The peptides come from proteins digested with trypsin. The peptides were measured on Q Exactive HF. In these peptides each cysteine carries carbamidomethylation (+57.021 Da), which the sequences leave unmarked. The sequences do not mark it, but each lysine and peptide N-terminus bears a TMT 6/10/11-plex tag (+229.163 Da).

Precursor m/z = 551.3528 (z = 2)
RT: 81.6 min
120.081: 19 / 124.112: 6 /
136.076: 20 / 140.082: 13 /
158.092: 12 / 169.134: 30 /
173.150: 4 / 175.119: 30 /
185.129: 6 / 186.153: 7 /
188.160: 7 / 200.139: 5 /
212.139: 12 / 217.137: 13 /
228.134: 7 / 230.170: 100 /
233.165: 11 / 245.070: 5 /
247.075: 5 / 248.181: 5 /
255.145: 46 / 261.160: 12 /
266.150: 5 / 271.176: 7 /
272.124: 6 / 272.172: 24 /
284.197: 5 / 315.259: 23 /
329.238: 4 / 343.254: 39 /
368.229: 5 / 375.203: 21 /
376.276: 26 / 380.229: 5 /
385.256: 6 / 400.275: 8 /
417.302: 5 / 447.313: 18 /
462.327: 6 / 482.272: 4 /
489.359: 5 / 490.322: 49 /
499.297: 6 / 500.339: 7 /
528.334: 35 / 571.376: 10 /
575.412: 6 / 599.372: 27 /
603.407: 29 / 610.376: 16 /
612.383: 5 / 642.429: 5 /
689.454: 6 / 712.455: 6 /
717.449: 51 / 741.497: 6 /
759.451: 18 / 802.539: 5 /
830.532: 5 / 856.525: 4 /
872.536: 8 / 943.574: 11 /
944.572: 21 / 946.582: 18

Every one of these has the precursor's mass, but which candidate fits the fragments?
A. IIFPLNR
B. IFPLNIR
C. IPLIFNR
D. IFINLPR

Answer: D
The b and y ions that match come to 6 for A, 6 for B, 4 for C and 12 for D.

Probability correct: 99%
Peak annotations: 230.170 = intact tag; 717.449 = b4; 490.322 = b2; 255.145 = y2-17; 343.254 = b1; 175.119 = y1; 603.407 = b3; 272.172 = y2; 315.259 = a1; 375.203 = FIN internal; 120.081 = imm(F); 759.451 = y6; 158.092 = y1-17; 261.160 = FI internal; 233.165 = FI-28 internal; 228.134 = IN internal; 462.327 = a2; 499.297 = y4; 575.412 = a3; 689.454 = a4; 385.256 = y3; 368.229 = y3-17; 802.539 = a5; 380.229 = y6^2; 200.139 = IN-28 internal; 830.532 = b5; 612.383 = y5; 482.272 = y4-17
Probably mixed in: LGQALTEVYAK (3+), giving 376.276 = y1; 400.275 = b2; 447.313 = y2; 528.334 = b3; 599.372 = b4; 610.376 = y3; 712.455 = b5